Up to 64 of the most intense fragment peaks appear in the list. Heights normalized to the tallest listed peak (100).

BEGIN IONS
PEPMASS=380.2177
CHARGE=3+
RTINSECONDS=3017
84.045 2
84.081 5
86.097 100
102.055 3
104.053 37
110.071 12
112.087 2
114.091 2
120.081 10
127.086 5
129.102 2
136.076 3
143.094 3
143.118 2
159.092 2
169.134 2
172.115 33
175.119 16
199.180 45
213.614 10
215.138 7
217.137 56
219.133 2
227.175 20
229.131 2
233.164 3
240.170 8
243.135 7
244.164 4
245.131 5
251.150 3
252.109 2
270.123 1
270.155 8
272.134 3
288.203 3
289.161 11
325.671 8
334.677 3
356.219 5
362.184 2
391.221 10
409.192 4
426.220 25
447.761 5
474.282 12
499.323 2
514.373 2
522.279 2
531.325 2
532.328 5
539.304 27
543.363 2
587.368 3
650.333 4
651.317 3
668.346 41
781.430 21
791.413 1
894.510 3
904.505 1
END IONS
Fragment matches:
m/z 175.119: y1 +R
m/z 289.161: y2 +N
m/z 426.220: y3 +H
m/z 213.614: y3++
m/z 539.304: y4 +I
m/z 270.155: y4++
m/z 668.346: y5 +E
m/z 334.677: y5++
m/z 781.430: y6 +L
m/z 391.221: y6++
m/z 894.510: y7 +L
m/z 447.761: y7++
m/z 245.131: b2 +MI
m/z 272.134: y2-NH3
m/z 409.192: y3-NH3
m/z 522.279: y4-NH3
m/z 650.333: y5-H2O
m/z 651.317: y5-NH3
m/z 325.671: y5-H2O++
m/z 217.137: a2
m/z 199.180: internal-IL-CO
m/z 215.138: internal-LE-CO
m/z 227.175: internal-IL
m/z 243.135: internal-LE
m/z 251.150: internal-IH
m/z 252.109: internal-HN
m/z 356.219: internal-LLE
m/z 84.045: imm(E-H2O)
m/z 86.097: imm(L/I)
m/z 102.055: imm(E)
m/z 104.053: imm(M)
m/z 110.071: imm(H)
m/z 112.087: imm(R-NH3)
Interpretation: MILLEIHNR, probability 0.99
Modifications: none | Chemical formula: C50H87N15O13S | Calculated mass: 1137.6328 Da | Precursor mass error: -1.4 ppm | Share of listed intensity explained: 81% | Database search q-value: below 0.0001

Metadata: The sample under study is from Dreissena polymorpha. The digestion used trypsin. Mass spectrometer used: Q Exactive.